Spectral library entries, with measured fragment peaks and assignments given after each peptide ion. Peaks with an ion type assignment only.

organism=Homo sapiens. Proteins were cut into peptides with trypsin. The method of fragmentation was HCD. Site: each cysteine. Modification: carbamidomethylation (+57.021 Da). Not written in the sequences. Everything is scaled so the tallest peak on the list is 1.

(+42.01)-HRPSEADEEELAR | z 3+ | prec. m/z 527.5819
964.412 : 0.13 <b8>
861.395 : 0.32 <y7>
835.367 : 0.60 <b7>
746.367 : 0.40 <y6>
728.359 : 0.29 <y6-H2O>
720.343 : 0.18 <b6>
701.331 : 0.21 <y12 2+>
649.304 : 0.62 <b5>
621.308 : 0.21 <a5>
617.325 : 0.72 <y5>
599.315 : 0.18 <y5-H2O>
520.264 : 0.12 <b4>
488.282 : 0.76 <y4>
418.187 : 0.50 <b7 2+>
360.674 : 0.23 <b6 2+>
359.239 : 0.51 <y3>
336.177 : 0.57 <b2>
325.156 : 0.53 <b5 2+>
260.635 : 0.16 <b4 2+>
259.091 : 0.14 <int(EE)>
246.156 : 0.55 <y2>
245.076 : 0.17 <int(DE)>
241.080 : 0.20 <int(EE-H2O)>
229.129 : 0.15 <y2-NH3>
217.082 : 0.24 <int(SE)>
187.071 : 0.13 <int(AD)>
185.092 : 0.12 <int(PS)>
180.076 : 0.61 <b1>
175.119 : 0.95 <y1>
159.076 : 0.14 <int(AD-CO)>
158.092 : 0.21 <y1-NH3>
157.108 : 0.13 <y1-H2O>
152.082 : 0.72 <a1>
112.087 : 0.19 <immonium R-NH3>
110.071 : 0.62 <immonium H>
102.055 : 1.00 <immonium E>
Probability correct: 0.99

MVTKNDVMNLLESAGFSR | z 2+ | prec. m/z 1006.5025
1552.749 : 1.00 <y14>
1438.691 : 0.43 <y13>
1323.674 : 0.43 <y12>
1224.606 : 0.92 <y11>
1146.561 : 0.12 <b10>
1093.563 : 0.54 <y10>
997.992 : 0.57 <precursor-NH3 2+>
997.488 : 0.13 <precursor-H2O 2+>
979.521 : 0.37 <y9>
919.443 : 0.12 <b8>
891.448 : 0.67 <y16 2+>
882.933 : 0.14 <y16-NH3 2+>
866.435 : 0.61 <y8>
840.923 : 0.35 <y15 2+>
788.403 : 0.26 <b7>
753.353 : 0.57 <y7>
689.327 : 0.33 <b6>
672.300 : 0.08 <b6-NH3>
624.310 : 0.64 <y6>
574.302 : 0.26 <b5>
557.280 : 0.10 <b5-NH3>
556.297 : 0.08 <b5-H2O>
537.276 : 0.17 <y5>
466.241 : 0.27 <y4>
460.261 : 0.13 <b4>
459.221 : 0.10 <int(TKND)>
332.164 : 0.25 <b3>
262.151 : 0.10 <y2>
231.116 : 0.33 <b2>
230.150 : 0.88 <int(TK)>
212.139 : 0.13 <int(TK-H2O)>
203.121 : 0.43 <a2>
201.124 : 0.30 <int(VT)>
175.119 : 0.12 <y1>
173.128 : 0.17 <int(VT-CO)>
120.081 : 0.14 <immonium F>
Probability correct: 0.99

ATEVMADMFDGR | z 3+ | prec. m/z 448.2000
942.389 : 0.06 <y8>
811.349 : 0.13 <y7>
793.338 : 0.03 <y7-H2O>
740.310 : 0.17 <y6>
718.315 : 0.04 <b7>
700.304 : 0.03 <b7-H2O>
625.282 : 0.27 <y5>
585.276 : 0.04 <b6-H2O>
532.251 : 0.06 <b5>
514.237 : 0.06 <b5-H2O>
494.241 : 0.80 <y4>
477.215 : 0.04 <y4-NH3>
417.184 : 0.05 <int(VMAD)>
401.207 : 0.22 <b4>
383.196 : 0.06 <b4-H2O>
373.213 : 0.09 <a4>
360.162 : 0.07 <int(EVM)>
347.171 : 0.65 <y3>
342.152 : 0.05 <int(EVM-H2O)>
330.171 : 0.04 <int(TEV)>
330.143 : 0.04 <y3-NH3>
318.115 : 0.11 <int(MAD)>
302.137 : 0.23 <b3>
284.127 : 0.25 <b3-H2O>
247.624 : 0.05 <y4 2+>
247.077 : 0.04 <int(DM)>
232.143 : 1.00 <y2>
231.119 : 0.04 <int(VM)>
231.100 : 0.06 <int(TE)>
229.120 : 0.09 <int(EV)>
219.082 : 0.08 <int(DM-CO)>
215.116 : 0.07 <y2-NH3>
203.124 : 0.05 <int(VM-CO)>
203.087 : 0.04 <int(MA)>
201.125 : 0.12 <int(EV-CO)>
187.073 : 0.05 <int(AD)>
175.121 : 0.11 <y1>
173.094 : 0.14 <b2>
158.094 : 0.09 <y1-NH3>
155.083 : 0.11 <b2-H2O>
145.099 : 0.10 <a2>
120.082 : 0.48 <immonium F>
Probability correct: 0.99

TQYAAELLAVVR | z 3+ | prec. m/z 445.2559
870.544 : 0.06 <y8>
799.509 : 0.04 <y7>
777.379 : 0.18 <b7>
759.367 : 0.12 <b7-H2O>
670.463 : 0.18 <y6>
664.295 : 0.31 <b6>
646.285 : 0.19 <b6-H2O>
636.303 : 0.04 <a6>
557.379 : 1.00 <y5>
535.252 : 0.17 <b5>
518.226 : 0.08 <b5-NH3>
517.241 : 0.09 <b5-H2O>
464.215 : 0.15 <b4>
435.188 : 0.11 <int(YAAE)>
427.265 : 0.06 <y4-NH3>
393.178 : 0.18 <b3>
385.208 : 0.05 <int(AAEL)>
373.257 : 0.77 <y3>
363.169 : 0.05 <int(QYA)>
356.230 : 0.05 <y3-NH3>
314.171 : 0.05 <int(AEL)>
306.145 : 0.08 <int(YAA)>
292.130 : 0.04 <int(QY)>
284.197 : 0.04 <int(LAV)>
279.193 : 0.05 <y5 2+>
274.188 : 0.26 <y2>
272.125 : 0.06 <int(AAE)>
270.182 : 0.04 <int(AVV)>
257.162 : 0.21 <y2-NH3>
235.108 : 0.11 <int(YA)>
230.114 : 0.31 <b2>
212.103 : 0.05 <b2-H2O>
207.113 : 0.08 <int(YA-CO)>
201.088 : 0.09 <int(AE)>
199.145 : 0.04 <int(VV)>
185.129 : 0.09 <int(LA)>
175.119 : 0.39 <y1>
171.113 : 0.09 <int(AV)>
158.092 : 0.06 <y1-NH3>
157.134 : 0.07 <int(LA-CO)>
143.118 : 0.08 <int(AV-CO)>
136.076 : 0.09 <immonium Y>
Probability correct: 0.99